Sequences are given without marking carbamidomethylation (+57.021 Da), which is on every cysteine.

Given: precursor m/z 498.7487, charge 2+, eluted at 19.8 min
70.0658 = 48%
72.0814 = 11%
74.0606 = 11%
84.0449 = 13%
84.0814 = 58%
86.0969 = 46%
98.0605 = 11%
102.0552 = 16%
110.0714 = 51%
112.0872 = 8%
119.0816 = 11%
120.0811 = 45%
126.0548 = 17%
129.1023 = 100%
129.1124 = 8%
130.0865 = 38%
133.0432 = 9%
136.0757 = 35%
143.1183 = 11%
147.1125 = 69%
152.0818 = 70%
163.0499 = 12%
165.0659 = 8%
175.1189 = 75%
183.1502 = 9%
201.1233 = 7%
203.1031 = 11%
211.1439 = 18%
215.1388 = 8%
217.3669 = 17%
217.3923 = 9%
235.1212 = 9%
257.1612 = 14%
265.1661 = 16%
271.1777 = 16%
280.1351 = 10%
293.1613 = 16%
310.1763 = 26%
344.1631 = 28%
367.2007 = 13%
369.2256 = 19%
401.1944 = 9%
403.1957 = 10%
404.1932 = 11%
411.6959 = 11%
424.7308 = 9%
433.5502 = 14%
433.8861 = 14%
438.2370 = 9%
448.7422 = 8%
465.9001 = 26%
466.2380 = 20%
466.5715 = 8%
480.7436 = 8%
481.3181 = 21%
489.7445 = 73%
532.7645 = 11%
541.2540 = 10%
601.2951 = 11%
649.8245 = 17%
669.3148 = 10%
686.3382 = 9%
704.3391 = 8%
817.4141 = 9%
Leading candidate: [Acetyl]-HLEHAGYK
Reliability: 0.80
Measured neutral mass: 995.483 Da
Fragment annotation:
84.0449  immonium E-18
84.0814  immonium K-17
86.0969  immonium L/I
102.0552  immonium E
110.0714  immonium H
129.1023  y1-18
130.0865  y1-17
136.0757  immonium Y
147.1125  y1
152.0818  a1
265.1661  a2
280.1351  b4^2+
293.1613  b2
310.1763  y2
344.1631  b6^2+
367.2007  y3
404.1932  b3-18
438.2370  y4
489.7445  prec-18^2+
541.2540  b4-18
669.3148  b6-18
686.3382  y6-18
704.3391  y6
817.4141  y7

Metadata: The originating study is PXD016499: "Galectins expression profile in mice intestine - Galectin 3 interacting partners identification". In terms of species, the sample is from Mus musculus. Conditions of this sample: strain: C57BL/6; material: jejunum enterocytes. Digested with trypsin. Fragmentation: HCD.